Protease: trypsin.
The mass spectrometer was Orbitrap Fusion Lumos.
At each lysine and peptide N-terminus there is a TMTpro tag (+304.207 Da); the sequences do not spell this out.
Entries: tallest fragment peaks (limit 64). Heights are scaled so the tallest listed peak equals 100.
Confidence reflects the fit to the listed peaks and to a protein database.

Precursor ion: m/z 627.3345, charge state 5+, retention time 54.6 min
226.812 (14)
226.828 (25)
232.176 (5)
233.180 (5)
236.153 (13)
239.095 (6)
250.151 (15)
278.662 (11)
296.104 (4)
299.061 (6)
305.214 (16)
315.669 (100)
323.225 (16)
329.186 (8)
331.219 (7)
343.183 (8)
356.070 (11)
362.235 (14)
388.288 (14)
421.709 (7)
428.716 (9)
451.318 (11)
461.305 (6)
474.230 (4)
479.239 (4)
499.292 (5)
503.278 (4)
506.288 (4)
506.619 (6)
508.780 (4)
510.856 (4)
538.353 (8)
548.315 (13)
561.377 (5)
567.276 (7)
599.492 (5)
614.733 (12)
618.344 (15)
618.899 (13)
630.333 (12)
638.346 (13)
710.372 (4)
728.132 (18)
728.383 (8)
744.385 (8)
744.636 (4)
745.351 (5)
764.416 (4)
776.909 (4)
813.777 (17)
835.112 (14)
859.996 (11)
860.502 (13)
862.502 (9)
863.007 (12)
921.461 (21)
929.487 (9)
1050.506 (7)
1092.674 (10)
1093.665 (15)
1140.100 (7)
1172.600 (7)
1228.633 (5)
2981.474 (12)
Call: M(ox)DEFKPEDELKPDPSDRR
Assignment confidence: 90%
Theoretical neutral mass: 3131.6379 Da
Explained intensity: 33%
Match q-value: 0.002
Stretches of unproven order: M1-D2, E3-K5, P6-D8, E9-K11, P14-D16
Fragment matches: 305.214 -> whole tag, 315.669 -> y5++, 331.219 -> y2, 421.709 -> y7++, 503.278 -> b2-CH4SO, 506.288 -> y10+++, 506.619 -> y10+++ isotope, 567.276 -> b2, 630.333 -> y5, 638.346 -> b5++, 745.351 -> y6, 764.416 -> b11+++, 835.112 -> b13+++, 921.461 -> b10-NH3++, 929.487 -> y13++